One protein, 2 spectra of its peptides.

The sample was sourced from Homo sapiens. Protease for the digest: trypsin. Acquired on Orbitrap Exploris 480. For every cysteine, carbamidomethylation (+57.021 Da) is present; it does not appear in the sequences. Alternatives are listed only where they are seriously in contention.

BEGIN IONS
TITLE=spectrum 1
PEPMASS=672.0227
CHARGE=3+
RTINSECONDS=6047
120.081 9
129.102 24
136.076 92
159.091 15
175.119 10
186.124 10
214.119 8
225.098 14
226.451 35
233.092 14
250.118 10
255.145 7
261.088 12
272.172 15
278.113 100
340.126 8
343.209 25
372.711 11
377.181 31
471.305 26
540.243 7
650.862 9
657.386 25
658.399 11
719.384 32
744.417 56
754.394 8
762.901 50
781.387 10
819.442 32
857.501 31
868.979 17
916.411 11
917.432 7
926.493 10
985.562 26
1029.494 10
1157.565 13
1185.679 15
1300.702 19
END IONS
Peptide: YNVISHDSIQISWKAPR
Chance of being right: 99%
Peak identities:
136.076 → immonium Y
159.091 → immonium W
175.119 → y1
186.124 → int(NV-CO)
214.119 → int(NV)
225.098 → int(SH)
250.118 → a2
255.145 → y2-NH3
261.088 → b2-NH3
272.172 → y2
278.113 → b2
340.126 → int(SHD)
343.209 → y3
372.711 → y6 2+
377.181 → b3
471.305 → y4
650.862 → y11 2+
657.386 → y5
719.384 → y12 2+
744.417 → y6
754.394 → y13-NH3 2+
762.901 → y13 2+
819.442 → y14 2+
857.501 → y7
868.979 → y15 2+
916.411 → b8
985.562 → y8
1029.494 → b9
1157.565 → b10
1185.679 → y10
1300.702 → y11

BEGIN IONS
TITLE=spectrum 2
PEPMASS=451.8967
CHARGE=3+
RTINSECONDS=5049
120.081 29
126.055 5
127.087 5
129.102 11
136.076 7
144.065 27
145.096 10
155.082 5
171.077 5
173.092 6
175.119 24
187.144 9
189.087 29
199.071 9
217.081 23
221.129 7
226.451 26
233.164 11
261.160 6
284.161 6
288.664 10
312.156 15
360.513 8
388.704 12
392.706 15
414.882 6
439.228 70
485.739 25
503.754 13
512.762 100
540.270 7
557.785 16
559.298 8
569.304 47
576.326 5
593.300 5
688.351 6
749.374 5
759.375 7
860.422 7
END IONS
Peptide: DTLFTAESGTRR
Chance of being right: 99%
Peak identities:
120.081 → immonium F
145.096 → int(TA-CO)
155.082 → int(TA-H2O)
173.092 → int(TA)
175.119 → y1
189.087 → a2
199.071 → b2-H2O
217.081 → b2
233.164 → int(LF-CO)
261.160 → int(LF)
288.664 → y5 2+
312.156 → b3-H2O
388.704 → y7 2+
439.228 → y8 2+
503.754 → y9-H2O 2+
512.762 → y9 2+
559.298 → y5-NH3
569.304 → y10 2+
576.326 → y5
759.375 → y7-NH3
860.422 → y8-NH3

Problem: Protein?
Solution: Collagen alpha-1(XIV) chain (COL14A1, Q05707).